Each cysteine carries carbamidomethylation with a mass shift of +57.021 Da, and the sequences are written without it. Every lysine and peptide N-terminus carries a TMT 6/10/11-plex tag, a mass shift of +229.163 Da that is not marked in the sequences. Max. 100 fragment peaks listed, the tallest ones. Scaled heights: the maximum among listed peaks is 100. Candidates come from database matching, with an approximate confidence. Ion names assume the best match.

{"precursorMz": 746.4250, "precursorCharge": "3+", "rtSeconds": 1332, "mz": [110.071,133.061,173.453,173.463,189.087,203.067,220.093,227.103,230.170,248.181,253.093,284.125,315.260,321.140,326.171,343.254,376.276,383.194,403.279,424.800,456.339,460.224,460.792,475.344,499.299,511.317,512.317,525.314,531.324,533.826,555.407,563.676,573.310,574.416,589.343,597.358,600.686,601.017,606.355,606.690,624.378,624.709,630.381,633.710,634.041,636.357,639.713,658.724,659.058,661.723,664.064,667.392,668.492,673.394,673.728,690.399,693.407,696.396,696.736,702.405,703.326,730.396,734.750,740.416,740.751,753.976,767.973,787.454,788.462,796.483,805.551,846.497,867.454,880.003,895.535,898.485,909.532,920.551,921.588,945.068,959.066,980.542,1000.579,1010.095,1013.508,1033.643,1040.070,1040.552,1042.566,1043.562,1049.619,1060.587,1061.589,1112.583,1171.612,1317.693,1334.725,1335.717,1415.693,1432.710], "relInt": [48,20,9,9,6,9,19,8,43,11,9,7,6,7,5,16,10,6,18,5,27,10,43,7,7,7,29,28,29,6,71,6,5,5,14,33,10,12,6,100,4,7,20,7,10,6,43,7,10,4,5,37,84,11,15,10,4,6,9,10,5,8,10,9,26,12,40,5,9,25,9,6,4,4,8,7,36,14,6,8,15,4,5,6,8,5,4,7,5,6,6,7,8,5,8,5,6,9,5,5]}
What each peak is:
mz,ion
133.061,y1 +N
220.093,y2 +S
321.140,y3 +T
703.326,y7
1060.587,y8 +K
1317.693,y10 +EQ
1432.710,y11 +D
343.254,b1 +I
456.339,b2 +L
555.407,b3 +V
668.492,b4 +I
805.551,b5 +H
403.279,b5++
460.792,b6++ +D
1049.619,b7 +E
525.314,b7++
589.343,b8++ +Q
767.973,b9++ +K
796.483,b10++ +G
909.532,b12++ +PE
959.066,b13++ +V
203.067,y2-NH3
1042.566,y8-H2O
1043.562,y8-NH3
1171.612,y9-NH3
1415.693,y11-NH3
1000.579,b14-H2O++
315.260,a1
740.416,p-H2O+++
740.751,p-NH3+++
189.087,int. TS
227.103,int. PE
253.093,int. HD
284.125,int. GPE
326.171,int. PEV
383.194,int. GPEV
730.396,int. DEQK
110.071,H immonium
230.170,whole tag
1061.589,y8 iso1
Match: ILVIHDEQKGPEVTSN
Confidence: near certain
Also possible: none found
Modified residues: only the fixed ones | Chemical formula: C93[13C]8H167N23[15N]2O31 | Precursor mass error: +2.8 ppm | Intensity explained: 51% | Backbone bonds with an ion: 14 of 15 | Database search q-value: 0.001 | Protein match: A disintegrin and metalloproteinase with thrombospondin motifs 1 (ADAMTS1, Q9UHI8) | Location: 309-324

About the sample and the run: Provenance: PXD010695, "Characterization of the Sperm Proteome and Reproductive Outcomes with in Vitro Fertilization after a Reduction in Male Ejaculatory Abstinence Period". organism=Homo sapiens. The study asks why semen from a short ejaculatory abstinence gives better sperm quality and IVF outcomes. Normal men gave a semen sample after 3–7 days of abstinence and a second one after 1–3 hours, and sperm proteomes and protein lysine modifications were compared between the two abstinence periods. Sample conditions: material: sperm from semen; clinical group: normal. Digestion of the proteins employed trypsin. Recorded with HCD fragmentation (instrument: Orbitrap Fusion).